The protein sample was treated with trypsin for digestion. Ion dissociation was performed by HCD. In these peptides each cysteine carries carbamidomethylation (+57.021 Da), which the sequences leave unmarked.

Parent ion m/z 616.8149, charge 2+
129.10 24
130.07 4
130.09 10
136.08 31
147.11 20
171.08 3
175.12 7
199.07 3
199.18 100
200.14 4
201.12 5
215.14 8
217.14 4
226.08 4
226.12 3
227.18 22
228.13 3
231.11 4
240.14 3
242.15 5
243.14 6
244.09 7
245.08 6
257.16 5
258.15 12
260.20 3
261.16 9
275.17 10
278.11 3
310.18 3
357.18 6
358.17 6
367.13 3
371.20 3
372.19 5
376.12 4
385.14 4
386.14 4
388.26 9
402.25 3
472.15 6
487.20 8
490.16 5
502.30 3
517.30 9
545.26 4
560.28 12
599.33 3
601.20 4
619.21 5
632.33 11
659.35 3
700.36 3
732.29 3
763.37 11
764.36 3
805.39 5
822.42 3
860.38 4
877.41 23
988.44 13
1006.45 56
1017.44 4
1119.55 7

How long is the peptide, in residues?
10 residues.

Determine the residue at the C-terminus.
K (lysine).

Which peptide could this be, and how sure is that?
LIENMDELQK
Confidence: 0.99
Competing matches: none

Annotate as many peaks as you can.
  147.11 y(1)+
  275.17 y(2)+
  388.26 y(3)+
  517.30 y(4)+
  632.33 y(5)+
  763.37 y(6)+
  877.41 y(7)+
  1006.45 y(8)+
  227.18 b(2)+
  129.10 y(1)-H2O+
  130.09 y(1)-NH3+
  257.16 y(2)-H2O+
  258.15 y(2)-NH3+
  860.38 y(7)-NH3+
  988.44 y(8)-H2O+
  199.18 a(2)+
  215.14 int(IE-CO)
  226.08 int(EN-H2O)
  242.15 int(LQ)
  243.14 int(IE)
  244.09 int(EN)
  245.08 int(DE)
  357.18 int(IEN)
  376.12 int(MDE)
  490.16 int(ENMD)

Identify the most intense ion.
m/z: 199.18 | Ion: a(2)+ | Description: the first 2 residues (LI), charge 1+, minus CO

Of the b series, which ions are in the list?
b2.

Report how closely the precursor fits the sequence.
The computed m/z is 616.8132; the error is therefore +2.8 ppm.

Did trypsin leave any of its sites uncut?
None present.